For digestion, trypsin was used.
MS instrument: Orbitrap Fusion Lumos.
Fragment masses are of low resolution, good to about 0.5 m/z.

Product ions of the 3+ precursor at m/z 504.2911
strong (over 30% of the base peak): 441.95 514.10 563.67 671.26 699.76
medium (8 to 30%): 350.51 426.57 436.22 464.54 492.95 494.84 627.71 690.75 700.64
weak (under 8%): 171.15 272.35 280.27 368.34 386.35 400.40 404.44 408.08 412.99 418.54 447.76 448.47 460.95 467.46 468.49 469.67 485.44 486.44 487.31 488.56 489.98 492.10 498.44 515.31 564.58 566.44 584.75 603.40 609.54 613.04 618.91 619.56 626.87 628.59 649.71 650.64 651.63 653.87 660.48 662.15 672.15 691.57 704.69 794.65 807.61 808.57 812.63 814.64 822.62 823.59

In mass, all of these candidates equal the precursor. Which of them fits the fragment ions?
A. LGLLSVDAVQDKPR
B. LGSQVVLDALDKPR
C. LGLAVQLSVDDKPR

Best fit: B

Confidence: very strong, 99%
Annotation: y3 at 400.40, y6²⁺ at 350.51, y7 at 814.64, y7²⁺ at 408.08, y8²⁺ at 464.54, y9²⁺ at 514.10, y10²⁺ at 563.67, y11²⁺ at 627.71, y12²⁺ at 671.26, b5 at 485.44, y13-H2O²⁺ at 690.75, b5-H2O at 467.46, y12-H2O³⁺ or b9²⁺ at 441.95, y13²⁺ or y6 at 699.76